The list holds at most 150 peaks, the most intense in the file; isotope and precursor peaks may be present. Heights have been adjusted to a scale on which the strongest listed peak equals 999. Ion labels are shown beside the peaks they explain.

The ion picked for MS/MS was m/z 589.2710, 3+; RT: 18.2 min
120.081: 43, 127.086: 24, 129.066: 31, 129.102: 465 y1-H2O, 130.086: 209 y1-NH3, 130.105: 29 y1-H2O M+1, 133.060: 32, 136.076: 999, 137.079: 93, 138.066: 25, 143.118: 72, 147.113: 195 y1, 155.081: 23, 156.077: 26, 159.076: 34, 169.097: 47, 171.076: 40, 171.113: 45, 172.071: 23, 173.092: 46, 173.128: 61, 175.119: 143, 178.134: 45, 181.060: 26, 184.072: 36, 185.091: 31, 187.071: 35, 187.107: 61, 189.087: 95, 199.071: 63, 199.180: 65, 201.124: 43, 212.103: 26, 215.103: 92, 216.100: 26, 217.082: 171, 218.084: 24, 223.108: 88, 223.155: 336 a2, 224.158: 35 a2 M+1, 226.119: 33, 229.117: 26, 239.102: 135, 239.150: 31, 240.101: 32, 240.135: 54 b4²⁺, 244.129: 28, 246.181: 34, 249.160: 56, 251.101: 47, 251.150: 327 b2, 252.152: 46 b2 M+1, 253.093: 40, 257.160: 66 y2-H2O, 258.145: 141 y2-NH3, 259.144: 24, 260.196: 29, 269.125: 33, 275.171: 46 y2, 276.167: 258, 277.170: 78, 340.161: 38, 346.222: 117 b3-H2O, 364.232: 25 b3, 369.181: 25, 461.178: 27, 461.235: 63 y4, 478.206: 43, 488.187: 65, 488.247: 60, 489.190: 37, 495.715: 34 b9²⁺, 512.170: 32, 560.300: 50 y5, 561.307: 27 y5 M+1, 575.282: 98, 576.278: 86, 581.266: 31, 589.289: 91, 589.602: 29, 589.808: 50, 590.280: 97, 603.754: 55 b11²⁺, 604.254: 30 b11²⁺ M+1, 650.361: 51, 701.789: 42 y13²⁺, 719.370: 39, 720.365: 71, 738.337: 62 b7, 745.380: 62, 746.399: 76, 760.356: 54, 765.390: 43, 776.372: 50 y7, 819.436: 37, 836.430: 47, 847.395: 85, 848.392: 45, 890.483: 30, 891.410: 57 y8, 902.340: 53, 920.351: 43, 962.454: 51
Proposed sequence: HLLN[Deamidated]GSDHDTDVGEQK (0.95)
Modified residues: deamidation on N4 | Mass error: -0.2 ppm | Cleavages seen: 10 of 15 | Source protein: Meprin A subunit alpha (Mep1a, P28825)

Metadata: Material from Mus musculus was analysed. The sample: material: kidney mitochondrial membranes; genotype: wild type; health: healthy; time: age 4-5 weeks. Protease used: trypsin. The fragmentation method was HCD, and the measurements were made on Q Exactive HF.